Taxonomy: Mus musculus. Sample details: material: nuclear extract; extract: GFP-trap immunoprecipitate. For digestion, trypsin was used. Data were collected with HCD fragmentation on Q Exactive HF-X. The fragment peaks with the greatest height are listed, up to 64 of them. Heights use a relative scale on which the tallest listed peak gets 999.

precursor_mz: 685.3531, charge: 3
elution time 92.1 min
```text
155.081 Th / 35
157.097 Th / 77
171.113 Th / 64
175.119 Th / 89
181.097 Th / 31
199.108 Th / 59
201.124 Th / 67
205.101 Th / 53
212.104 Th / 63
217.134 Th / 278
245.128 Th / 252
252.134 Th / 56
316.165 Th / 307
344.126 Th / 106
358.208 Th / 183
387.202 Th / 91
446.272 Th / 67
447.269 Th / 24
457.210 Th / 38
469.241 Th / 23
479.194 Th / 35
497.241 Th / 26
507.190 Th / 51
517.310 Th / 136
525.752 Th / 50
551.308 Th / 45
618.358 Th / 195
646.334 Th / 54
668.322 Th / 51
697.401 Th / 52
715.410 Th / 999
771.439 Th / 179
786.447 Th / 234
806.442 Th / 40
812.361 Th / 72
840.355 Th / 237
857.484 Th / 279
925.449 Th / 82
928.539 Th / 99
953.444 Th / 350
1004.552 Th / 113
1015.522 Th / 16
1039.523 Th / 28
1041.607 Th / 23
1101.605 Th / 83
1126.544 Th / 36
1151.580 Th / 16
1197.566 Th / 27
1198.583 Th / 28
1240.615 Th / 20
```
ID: LPMDYYGIPFAAPTALASR
Reliability: high
Also possible: n/a
Modified residues: none
Theoretical neutral mass: 2053.0343 Da
Error: +1.5 ppm
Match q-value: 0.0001
Source protein: Ubiquitin-associated protein 2 (Ubap2, Q91VX2)
Protein positions: 849-867
Species: Mus musculus
Order taken from the database: L1-D4, Y5-G7, L16-S18
Annotation:
y1	175.119
y4	446.272
y5	517.310
y6	618.358
y7	715.410
y7(2+)	358.208
y8	786.447
y9	857.484
y10	1004.552
y11	1101.605
y11(2+)	551.308
b4	457.210
b7	840.355
b8	953.444
b10	1197.566
y3-NH3	316.165
y7-H2O	697.401
a7	812.361
a8	925.449
internal GI	171.113
internal PT-H2O	181.097
internal PT	199.108
internal PF-CO	217.134
internal PF	245.128
internal PMD	344.126
internal PFAA	387.202
internal YYGI	497.241
internal PMDY	507.190